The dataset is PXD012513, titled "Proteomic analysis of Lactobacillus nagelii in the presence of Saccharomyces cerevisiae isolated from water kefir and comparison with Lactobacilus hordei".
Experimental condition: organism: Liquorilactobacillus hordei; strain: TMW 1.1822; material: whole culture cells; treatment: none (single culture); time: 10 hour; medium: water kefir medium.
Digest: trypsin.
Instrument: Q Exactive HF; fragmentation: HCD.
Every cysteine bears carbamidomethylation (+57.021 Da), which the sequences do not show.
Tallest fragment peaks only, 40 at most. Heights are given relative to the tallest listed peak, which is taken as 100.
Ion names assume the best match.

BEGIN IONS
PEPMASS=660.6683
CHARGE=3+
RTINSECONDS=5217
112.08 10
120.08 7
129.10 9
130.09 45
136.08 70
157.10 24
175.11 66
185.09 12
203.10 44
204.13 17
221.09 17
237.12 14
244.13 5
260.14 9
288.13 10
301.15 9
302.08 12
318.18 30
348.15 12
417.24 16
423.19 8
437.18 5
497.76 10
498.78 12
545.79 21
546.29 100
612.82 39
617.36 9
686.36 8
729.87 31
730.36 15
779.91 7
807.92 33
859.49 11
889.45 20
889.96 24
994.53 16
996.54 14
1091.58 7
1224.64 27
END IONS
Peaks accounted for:
- y(2), 204.13
- y(3), 318.18
- y(4), 417.24
- y(6), 617.36
- y(8), 859.49
- y(9), 996.54
- y(9)++, 498.78
- y(11), 1224.64
- y(11)++, 612.82
- y(12)++, 686.36
- y(13)++, 729.87
- y(15)++, 807.92
- y(16)++, 889.45
- b(2), 203.10
- b(4), 423.19
- y(1)-H2O, 129.10
- y(1)-NH3, 130.09
- y(3)-NH3, 301.15
- b(2)-H2O, 185.09
- b(3)-H2O, 348.15
- a(2), 175.11
- internal GV, 157.10
- internal YG, 221.09
- internal GVS, 244.13
- Imm-F, 120.08
- Imm-Y, 136.08
- y(16)++ isotope, 889.96
Potential peptides:
1. TTYGVSFPMHELTVVNGK (confident, 99%)
PTMs: none
Mass error: +0.4 ppm
Share of listed intensity explained: 72%
Cleavages seen: 12 of 17
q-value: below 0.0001
Protein: Glutathione peroxidase (BSQ49_01250, A0A3S6QLZ5)
Protein positions: 83-100
Species: Liquorilactobacillus hordei